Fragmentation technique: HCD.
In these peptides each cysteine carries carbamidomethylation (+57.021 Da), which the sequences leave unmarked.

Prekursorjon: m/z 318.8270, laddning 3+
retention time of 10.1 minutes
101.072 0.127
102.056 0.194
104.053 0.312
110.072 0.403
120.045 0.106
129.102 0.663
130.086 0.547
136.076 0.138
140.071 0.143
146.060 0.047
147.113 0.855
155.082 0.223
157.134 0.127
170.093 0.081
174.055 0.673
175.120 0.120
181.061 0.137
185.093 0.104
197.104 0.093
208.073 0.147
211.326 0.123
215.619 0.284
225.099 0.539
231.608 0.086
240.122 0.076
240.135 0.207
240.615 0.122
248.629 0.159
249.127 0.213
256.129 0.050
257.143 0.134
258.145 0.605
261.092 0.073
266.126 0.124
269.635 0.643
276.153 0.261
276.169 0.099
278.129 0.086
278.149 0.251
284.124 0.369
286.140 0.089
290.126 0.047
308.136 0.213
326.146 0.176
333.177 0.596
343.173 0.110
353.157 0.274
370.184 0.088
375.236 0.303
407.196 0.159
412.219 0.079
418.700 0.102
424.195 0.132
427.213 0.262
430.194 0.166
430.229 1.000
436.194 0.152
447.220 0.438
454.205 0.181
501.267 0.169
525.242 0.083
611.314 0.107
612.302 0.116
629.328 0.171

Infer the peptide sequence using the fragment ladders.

Precursor (3+) at m/z 318.8270: neutral mass 953.459 Da.

With water plus a proton (19.018) as the starting point, the y ladder from the C-terminus reads:
y1 147.113: +128.095 = K
y2 276.153: +129.040 = E
y3 333.177: +57.024 = G
y4 430.229: +97.052 = P
y5 501.267: +71.038 = A
y6 629.328: +128.061 = Q
Remaining mass between the last y ion and MH+: 325.14 = an unread stretch

b ions, from the N-terminus, starting at a proton (1.007):
b? 326.146: +325.139 = an unread stretch
b? 454.205: +128.059 = Q
b? 525.242: +71.037 = A

These singly charged ions give only part of the sequence: [gap 325.139]QAPGEK.

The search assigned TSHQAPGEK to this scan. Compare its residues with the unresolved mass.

325.139 = TSH (calculated 325.139)
Its calculated mass is 953.457 Da, and the precursor gives 953.459.

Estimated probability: 0.99
Fragment annotation: y1 (147.113); y2 (276.153); y3 (333.177); y4 (430.229); y4^2+ (215.619); y5 (501.267); y6 (629.328); y8^2+ (427.213); b3 (326.146); b4 (454.205); b5 (525.242); y1-H2O (129.102); y1-NH3 (130.086); y2-H2O (258.145); y4-H2O (412.219); y6-H2O (611.314); y6-NH3 (612.302); y8-NH3^2+ (418.700); b3-H2O (308.136); b4-H2O (436.194); int PG (155.082); int SH-CO (197.104); int SH (225.099); int HQ (266.126); int PGE (284.124); int SHQ (353.157); int SHQA (424.195); immonium Q (101.072); immonium E (102.056); immonium H (110.072)